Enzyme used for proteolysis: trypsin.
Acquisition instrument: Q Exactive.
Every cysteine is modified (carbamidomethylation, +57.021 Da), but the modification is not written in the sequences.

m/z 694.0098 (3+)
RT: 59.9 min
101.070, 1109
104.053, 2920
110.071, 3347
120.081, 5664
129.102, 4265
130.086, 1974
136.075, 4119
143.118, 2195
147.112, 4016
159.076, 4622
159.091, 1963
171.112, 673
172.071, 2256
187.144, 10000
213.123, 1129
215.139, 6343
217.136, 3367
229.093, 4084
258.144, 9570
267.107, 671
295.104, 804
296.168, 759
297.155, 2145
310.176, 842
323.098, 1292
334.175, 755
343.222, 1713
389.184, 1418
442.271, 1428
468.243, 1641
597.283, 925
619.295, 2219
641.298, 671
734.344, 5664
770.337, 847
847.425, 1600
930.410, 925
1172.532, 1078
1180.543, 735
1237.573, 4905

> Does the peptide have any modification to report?
No modifications to list.

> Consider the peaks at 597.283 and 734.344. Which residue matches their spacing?
The gap comes to 137.061. The residue that fits is histidine (H), residue mass 137.059.

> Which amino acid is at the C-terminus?
Lysine [K].

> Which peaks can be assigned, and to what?
imm(M) at 104.053, imm(H) at 110.071, imm(F) at 120.081, y1-H2O at 129.102, y1-NH3 at 130.086, int. IG-CO at 143.118, y1 at 147.112, b2 at 159.076, int. IG at 171.112, int. GN at 172.071, int. GNG at 229.093, b3 at 258.144, int. HE at 267.107, b4 at 389.184, y4 at 468.243, y5 at 597.283, y11++ at 619.295, y6 at 734.344, y7 at 847.425, y11 at 1237.573

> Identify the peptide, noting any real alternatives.
TGVMIGNGIGGFEIHESSFK, 0.99

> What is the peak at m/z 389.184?
The peak at m/z 389.184 comes from b4, that is, the first 4 residues (TGVM), charge 1+.